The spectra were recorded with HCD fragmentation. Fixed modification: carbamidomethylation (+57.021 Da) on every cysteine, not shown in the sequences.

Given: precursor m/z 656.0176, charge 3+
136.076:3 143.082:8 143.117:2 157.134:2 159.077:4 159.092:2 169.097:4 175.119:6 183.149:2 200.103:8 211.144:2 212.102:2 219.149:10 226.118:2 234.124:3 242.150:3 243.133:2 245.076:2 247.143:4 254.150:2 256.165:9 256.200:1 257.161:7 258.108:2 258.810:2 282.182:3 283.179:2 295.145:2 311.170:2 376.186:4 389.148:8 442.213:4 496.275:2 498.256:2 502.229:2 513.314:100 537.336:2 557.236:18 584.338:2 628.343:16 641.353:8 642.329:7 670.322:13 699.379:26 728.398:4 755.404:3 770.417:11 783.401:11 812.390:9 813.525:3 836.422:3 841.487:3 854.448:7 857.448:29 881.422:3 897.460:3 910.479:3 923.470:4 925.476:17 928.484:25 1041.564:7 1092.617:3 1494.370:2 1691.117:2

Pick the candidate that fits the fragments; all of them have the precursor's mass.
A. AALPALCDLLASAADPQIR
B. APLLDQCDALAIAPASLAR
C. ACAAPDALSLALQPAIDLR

A
Totals of matched b and y ions: 14 for A, 3 for B and 1 for C.

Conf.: near certain
What each peak is:
143.082	b2
159.077	int(AS)
169.097	int(PA)
175.119	y1
183.149	int(LP-CO)
211.144	int(LP)
226.118	int(PQ)
242.150	int(QI)
256.165	b3
257.161	y4^2
258.108	int(AAD)
282.182	int(ALP)
389.148	int(LCD)
442.213	int(PALC)
502.229	int(LCDL)
513.314	y4
537.336	b6
557.236	int(PALCD)
628.343	y5
670.322	int(PALCDL)
699.379	y6
770.417	y7
812.390	b8
857.448	y8
910.479	y9-H2O
925.476	b9
928.484	y9
1041.564	y10